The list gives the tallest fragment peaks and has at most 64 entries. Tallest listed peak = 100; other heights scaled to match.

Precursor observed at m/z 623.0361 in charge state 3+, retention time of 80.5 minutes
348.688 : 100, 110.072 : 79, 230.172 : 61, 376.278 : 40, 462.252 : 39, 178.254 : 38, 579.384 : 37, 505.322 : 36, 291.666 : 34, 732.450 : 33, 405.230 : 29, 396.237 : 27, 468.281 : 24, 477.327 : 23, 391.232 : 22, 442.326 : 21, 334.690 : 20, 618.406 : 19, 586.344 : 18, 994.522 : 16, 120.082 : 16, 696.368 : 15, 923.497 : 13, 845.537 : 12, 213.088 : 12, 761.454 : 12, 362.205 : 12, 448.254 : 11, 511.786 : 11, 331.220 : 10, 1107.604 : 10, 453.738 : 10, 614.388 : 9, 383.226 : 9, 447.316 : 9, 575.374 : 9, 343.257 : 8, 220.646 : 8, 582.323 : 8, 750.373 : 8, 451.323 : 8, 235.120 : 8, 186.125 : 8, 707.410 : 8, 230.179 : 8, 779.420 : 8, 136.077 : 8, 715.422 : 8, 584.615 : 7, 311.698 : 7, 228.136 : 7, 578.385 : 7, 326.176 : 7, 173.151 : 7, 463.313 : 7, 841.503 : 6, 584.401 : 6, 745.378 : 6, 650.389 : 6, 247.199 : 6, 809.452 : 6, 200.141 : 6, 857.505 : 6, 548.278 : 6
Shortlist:
1) [TMT6plex]-THNNINVLNLEK[TMT6plex]	very strong
PTMs: a TMT 6/10/11-plex tag on the N-terminus and a TMT 6/10/11-plex tag on K12 | Chemical formula: C76[13C]8H141N21[15N]2O24 | Precursor error: +7.3 ppm | Matched intensity: 55% | Bonds covered: 11 of 11 | Species: Desulfitobacterium hafniense | Residues the ladder does not order: none
Peak identities:
immonium H 110.072
int. NI-CO 200.141
int. NI 228.136
tag ion 230.172
b3²⁺ 291.666
b1 331.220
b4²⁺ 348.688
y1 376.278
b5²⁺ 405.230
b6-NH3²⁺ 453.738
b6²⁺ 462.252
b2 468.281
y2 505.322
b7²⁺ 511.786
b3 582.323
y3 618.406
b4 696.368
y4-NH3 715.422
y4 732.450
b5 809.452
y5 845.537
b6 923.497

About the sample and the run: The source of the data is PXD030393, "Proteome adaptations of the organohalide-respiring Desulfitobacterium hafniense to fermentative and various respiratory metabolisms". organism=Desulfitobacterium hafniense DCB-2. Conditions of this sample: strain: DCB-2; material: cells; extract: OFF-Gel peptide fraction; fraction: 09. The digest was prepared with trypsin. The peptide ions were fragmented by HCD; the mass spectrometer was Orbitrap Fusion Lumos.